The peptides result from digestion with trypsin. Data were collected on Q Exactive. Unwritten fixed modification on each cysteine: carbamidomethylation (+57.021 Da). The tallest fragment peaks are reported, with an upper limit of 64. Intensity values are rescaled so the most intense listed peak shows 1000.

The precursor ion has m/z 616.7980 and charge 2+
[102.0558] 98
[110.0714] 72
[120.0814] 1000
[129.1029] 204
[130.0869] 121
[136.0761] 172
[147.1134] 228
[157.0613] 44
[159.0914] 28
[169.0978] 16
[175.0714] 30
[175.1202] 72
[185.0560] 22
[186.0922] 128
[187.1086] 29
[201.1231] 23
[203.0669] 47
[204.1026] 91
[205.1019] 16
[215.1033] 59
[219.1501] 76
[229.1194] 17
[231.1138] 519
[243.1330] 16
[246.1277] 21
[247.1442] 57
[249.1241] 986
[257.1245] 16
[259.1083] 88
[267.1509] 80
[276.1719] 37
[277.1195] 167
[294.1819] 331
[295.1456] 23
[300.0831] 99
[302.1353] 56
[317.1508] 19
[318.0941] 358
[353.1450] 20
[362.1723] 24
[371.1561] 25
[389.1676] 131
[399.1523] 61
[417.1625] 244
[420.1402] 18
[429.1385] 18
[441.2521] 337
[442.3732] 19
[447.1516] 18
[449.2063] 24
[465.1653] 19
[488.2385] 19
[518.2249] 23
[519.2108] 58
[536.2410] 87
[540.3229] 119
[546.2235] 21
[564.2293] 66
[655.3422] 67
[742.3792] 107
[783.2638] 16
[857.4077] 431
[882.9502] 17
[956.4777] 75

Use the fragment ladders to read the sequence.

With a charge of 2+, the precursor at m/z 616.7980 amounts to 1231.581 Da as a neutral molecule.

y series (read from the C-terminus; start 19.018, water plus a proton):
y1 147.1134: +128.0956 = K
y2 294.1819: +147.0685 = F
y3 441.2521: +147.0702 = F
y4 540.3229: +99.0708 = V
y5 655.3422: +115.0193 = D
y6 742.3792: +87.0370 = S
y7 857.4077: +115.0285 = possibly D
y8 956.4777: +99.0700 = V
From: last y ion; to: whole peptide (MH+); difference: 276.11 = tentatively E + F, order unknown

Reading, N- to C-terminus: (276.11 Da)V(115.0285 Da)SDVFFK (unresolved stretches are given as masses).

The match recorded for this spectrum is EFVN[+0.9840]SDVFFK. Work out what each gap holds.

276.11: EF, 276.111 by calculation
115.0285: N[+0.9840], 115.027 by calculation
Its calculated mass is 1231.576 Da, and the precursor gives 1231.581.

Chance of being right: 0.99
Marked peaks: 120.0814 [F immonium]; 249.1241 [a2]; 857.4077 [y7]; 318.0941 [int(N[+0.9840]SD)]; 441.2521 [y3]; 294.1819 [y2]; 417.1625 [int(VN[+0.9840]SD)]; 147.1134 [y1]; 129.1029 [y1-H2O]; 277.1195 [b2]; 130.0869 [y1-NH3]; 540.3229 [y4]; 742.3792 [y6]; 300.0831 [int(N[+0.9840]SD-H2O)]; 102.0558 [a1]; 259.1083 [b2-H2O]; 267.1509 [int(FF-CO)]; 219.1501 [int(FV-CO)]; 956.4777 [y8]; 655.3422 [y5]; 215.1033 [int(VN[+0.9840])]; 247.1442 [int(FV)]; 302.1353 [int(VN[+0.9840]S)]; 203.0669 [int(N[+0.9840]S)]; 276.1719 [y2-H2O]; 175.0714 [int(N[+0.9840]S-CO)]; 187.1086 [int(VN[+0.9840]-CO)]; 362.1723 [int(FVN[+0.9840])]; 449.2063 [int(FVN[+0.9840]S)]; 295.1456 [int(FF)]; 185.0560 [int(N[+0.9840]S-H2O)]